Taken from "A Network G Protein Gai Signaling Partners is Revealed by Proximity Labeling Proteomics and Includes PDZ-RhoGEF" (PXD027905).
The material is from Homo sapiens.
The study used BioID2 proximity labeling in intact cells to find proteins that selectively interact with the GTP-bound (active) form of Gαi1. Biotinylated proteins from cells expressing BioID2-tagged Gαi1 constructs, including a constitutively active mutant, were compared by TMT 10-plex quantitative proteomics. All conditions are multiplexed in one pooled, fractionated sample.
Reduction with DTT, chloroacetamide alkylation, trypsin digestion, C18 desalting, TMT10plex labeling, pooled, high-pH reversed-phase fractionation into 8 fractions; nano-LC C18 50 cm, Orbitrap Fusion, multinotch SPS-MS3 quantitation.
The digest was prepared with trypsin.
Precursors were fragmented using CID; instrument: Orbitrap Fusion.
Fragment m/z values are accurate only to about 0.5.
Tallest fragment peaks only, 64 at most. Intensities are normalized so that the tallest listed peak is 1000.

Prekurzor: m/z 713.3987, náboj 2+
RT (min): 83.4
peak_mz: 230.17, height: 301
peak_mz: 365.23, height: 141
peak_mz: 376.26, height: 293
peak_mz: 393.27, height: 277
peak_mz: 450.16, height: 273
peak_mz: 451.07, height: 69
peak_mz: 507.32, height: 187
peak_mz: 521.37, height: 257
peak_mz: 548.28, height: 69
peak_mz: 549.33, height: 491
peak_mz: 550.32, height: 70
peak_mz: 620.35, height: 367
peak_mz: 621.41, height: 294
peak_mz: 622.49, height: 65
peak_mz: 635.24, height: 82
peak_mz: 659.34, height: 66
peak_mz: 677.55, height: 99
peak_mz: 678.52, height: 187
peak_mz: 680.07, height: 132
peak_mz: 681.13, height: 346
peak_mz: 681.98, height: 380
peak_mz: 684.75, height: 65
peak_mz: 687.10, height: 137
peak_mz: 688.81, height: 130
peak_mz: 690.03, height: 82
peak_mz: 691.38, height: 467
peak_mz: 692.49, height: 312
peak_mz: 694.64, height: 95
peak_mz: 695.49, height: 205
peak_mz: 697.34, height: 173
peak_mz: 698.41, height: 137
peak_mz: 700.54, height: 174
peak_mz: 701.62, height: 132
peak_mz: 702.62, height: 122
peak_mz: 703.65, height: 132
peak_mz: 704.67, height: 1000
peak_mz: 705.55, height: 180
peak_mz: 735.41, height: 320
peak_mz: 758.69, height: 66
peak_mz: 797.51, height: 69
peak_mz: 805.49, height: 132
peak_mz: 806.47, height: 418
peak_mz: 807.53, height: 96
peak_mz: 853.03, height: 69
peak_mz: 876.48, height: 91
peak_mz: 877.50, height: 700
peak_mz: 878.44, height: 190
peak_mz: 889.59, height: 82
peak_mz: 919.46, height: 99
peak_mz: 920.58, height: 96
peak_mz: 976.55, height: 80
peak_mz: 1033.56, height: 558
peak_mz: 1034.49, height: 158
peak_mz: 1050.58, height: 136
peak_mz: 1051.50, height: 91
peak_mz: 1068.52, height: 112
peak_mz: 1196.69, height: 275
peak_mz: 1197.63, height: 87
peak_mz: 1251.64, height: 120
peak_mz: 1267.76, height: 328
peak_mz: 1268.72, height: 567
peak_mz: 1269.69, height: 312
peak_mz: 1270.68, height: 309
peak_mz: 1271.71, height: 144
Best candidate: (tmt)-YGVAANNMK(tmt) (high, 99%)
Modified residues: a TMT 6/10/11-plex tag on the N-terminus and a TMT 6/10/11-plex tag on K9
Elemental formula: C57[13C]8H106N14[15N]2O17S
Monoisotopic mass: 1424.7852 Da
Share of listed intensity explained: 50%
Bond coverage: 8 of 8
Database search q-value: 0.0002
Taxon: Homo sapiens
Residues whose order the peaks leave open: none
What each peak is: 376.26 y1 +K(tmt), 507.32 y2 +M, 735.41 y4 +NN, 806.47 y5 +A, 877.50 y6 +A, 976.55 y7 +V, 1033.56 y8 +G, 393.27 b1 +(tmt)-Y, 450.16 b2 +G, 549.33 b3 +V, 620.35 b4 +A, 691.38 b5 +A, 805.49 b6 +N, 919.46 b7 +N, 1050.58 b8 +M, 365.23 a1, 521.37 a3, 704.67 parent-H2O++, 451.07 b2 iso1, 550.32 b3 iso1, 807.53 y5 iso1, 878.44 y6 iso1, 1034.49 y8 iso1, 1051.50 b8 iso1